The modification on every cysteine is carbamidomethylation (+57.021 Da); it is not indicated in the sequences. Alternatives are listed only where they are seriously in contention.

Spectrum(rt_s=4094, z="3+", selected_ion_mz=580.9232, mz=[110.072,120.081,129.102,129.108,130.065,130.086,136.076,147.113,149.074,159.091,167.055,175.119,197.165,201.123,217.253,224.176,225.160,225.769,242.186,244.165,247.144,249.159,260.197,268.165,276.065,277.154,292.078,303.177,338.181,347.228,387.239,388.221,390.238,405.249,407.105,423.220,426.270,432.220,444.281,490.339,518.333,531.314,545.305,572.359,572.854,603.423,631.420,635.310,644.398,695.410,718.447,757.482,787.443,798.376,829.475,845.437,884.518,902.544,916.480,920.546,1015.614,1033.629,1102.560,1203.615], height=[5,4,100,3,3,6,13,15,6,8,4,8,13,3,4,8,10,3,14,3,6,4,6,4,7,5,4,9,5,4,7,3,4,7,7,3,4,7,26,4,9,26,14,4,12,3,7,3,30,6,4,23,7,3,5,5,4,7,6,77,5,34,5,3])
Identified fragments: y1 +R at 175.12; y2 +Q at 303.18; y3 +E at 432.22; y4 +L at 545.31; y5 +K[+114.0429] at 787.44; y6 +E at 916.48; y7 +W at 1102.56; y8 +T at 1203.62; b2 +MC at 292.08; b3 +D at 407.11; immonium W at 159.09
Proposed peptide: MCDMTWEK[+114.0429]LEQR 0.90
Chemical formula: C71H113N21O24S3
Theoretical neutral mass: 1739.7429 Da
Precursor error: +2.8 ppm
Protein match: Uncharacterized protein (A0A0F7SML0)
Position in protein: 461-472
Taxon: Phaffia rhodozyma
Cleavage: one end was not made by the enzyme
Order taken from the database: M1-C2

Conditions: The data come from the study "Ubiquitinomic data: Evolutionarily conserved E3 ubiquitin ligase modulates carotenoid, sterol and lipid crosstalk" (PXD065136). Origin (species): Phaffia rhodozyma. Experimental condition: strain: CBS 6938; material: cells; time: 12 h culture; extract: K-ε-GG ubiquitin remnant peptide enrichment. Protease: trypsin. The spectra come from Q Exactive HF-X, and fragmentation was by HCD.